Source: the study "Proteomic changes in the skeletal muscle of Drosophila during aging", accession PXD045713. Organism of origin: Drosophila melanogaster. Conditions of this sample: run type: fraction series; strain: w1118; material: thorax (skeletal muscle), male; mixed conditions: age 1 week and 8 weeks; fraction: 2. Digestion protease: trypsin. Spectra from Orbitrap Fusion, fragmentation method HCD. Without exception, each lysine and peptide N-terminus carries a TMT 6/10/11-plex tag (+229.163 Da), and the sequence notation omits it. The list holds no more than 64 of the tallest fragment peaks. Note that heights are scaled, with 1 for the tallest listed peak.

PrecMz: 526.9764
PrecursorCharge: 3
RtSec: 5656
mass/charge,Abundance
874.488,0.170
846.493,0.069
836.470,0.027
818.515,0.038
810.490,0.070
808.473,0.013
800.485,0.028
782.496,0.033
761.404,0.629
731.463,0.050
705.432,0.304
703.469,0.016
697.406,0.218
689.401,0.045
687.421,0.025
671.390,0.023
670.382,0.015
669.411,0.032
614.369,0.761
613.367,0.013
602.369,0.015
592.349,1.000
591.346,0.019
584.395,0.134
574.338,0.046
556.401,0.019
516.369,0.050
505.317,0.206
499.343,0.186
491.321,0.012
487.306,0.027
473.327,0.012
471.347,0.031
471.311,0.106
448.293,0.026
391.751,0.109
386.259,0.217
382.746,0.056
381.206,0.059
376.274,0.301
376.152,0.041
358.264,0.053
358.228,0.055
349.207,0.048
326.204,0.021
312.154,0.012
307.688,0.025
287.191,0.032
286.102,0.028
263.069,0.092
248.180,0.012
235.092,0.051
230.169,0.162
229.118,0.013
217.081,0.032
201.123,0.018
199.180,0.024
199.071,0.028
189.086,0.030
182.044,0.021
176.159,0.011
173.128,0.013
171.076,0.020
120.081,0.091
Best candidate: GVIDM(ox)IISEK, very high, 99%
Elemental formula: C64[13C]8H125N13[15N]2O21S | Monoisotopic mass: 1577.9104 Da | Error: -1.9 ppm | Explained intensity: 78% | Cleavages seen: 9 of 9 | Measured neutral mass: 1577.907 Da
Fragment matches: 173.128 [internal-IS-CO], 189.086 [internal-SE-CO], 199.071 [internal-SE-H2O], 201.123 [internal-IS], 217.081 [internal-SE], 229.118 [internal-ID], 230.169 [tag ion], 263.069 [internal-DM(ox)], 287.191 [b1], 358.264 [a2], 376.152 [internal-IDM(ox)], 376.274 [y1], 386.259 [b2], 471.347 [a3], 487.306 [y2-H2O], 499.343 [b3], 505.317 [y2], 574.338 [y3-H2O], 592.349 [y3], 614.369 [b4], 687.421 [y4-H2O], 697.406 [b5-CH4SO], 705.432 [y4], 761.404 [b5], 810.490 [b6-CH4SO], 818.515 [y5], 846.493 [a6], 874.488 [b6]